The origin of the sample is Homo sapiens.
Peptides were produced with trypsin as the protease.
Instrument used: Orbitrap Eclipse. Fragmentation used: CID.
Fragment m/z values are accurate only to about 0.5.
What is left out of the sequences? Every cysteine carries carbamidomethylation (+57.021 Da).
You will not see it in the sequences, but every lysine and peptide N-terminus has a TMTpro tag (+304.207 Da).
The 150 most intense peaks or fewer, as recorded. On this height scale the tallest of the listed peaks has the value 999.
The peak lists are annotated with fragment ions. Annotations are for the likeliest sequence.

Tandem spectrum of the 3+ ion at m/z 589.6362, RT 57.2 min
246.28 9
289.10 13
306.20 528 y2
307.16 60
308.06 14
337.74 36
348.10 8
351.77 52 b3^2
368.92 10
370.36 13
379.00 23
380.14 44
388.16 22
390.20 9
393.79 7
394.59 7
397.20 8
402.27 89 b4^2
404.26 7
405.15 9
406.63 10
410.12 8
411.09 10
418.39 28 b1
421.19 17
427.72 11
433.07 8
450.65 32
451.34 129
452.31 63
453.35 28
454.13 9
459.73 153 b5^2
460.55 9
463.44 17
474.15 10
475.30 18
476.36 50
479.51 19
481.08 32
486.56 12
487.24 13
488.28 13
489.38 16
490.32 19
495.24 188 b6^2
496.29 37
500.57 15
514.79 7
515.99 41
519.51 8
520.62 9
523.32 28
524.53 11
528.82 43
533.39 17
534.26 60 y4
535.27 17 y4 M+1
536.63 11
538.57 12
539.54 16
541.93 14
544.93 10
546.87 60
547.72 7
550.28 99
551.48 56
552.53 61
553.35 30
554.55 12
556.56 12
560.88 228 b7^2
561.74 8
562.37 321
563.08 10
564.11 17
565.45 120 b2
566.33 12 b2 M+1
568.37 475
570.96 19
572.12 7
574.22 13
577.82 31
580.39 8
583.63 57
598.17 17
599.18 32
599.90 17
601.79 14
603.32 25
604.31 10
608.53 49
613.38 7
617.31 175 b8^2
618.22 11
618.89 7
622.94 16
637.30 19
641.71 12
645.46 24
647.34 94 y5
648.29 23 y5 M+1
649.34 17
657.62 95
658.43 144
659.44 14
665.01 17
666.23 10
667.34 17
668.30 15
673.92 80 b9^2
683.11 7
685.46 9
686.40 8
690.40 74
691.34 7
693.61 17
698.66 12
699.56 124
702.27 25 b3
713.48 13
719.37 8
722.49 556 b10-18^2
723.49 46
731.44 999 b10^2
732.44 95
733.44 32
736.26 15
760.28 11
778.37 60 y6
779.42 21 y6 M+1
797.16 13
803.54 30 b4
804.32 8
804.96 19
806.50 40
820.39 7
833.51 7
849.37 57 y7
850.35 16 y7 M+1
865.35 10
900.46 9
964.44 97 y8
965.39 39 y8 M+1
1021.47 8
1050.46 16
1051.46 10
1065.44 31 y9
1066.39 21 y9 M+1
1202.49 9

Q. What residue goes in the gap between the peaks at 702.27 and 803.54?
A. It works out to 101.27, which fits threonine (T) (residue mass 101.05).

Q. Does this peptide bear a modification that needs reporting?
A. Yes. To be listed: oxidation on M2.

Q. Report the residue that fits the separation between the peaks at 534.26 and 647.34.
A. Spacing 113.08 -> leucine or isoleucine (L/I), residue mass 113.08.

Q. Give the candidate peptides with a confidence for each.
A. IM[Oxidation]HTDAMIIDMR (very high, 99%)

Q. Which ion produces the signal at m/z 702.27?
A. That peak, m/z 702.27, is b3: the first 3 residues (IMH), charge 1+.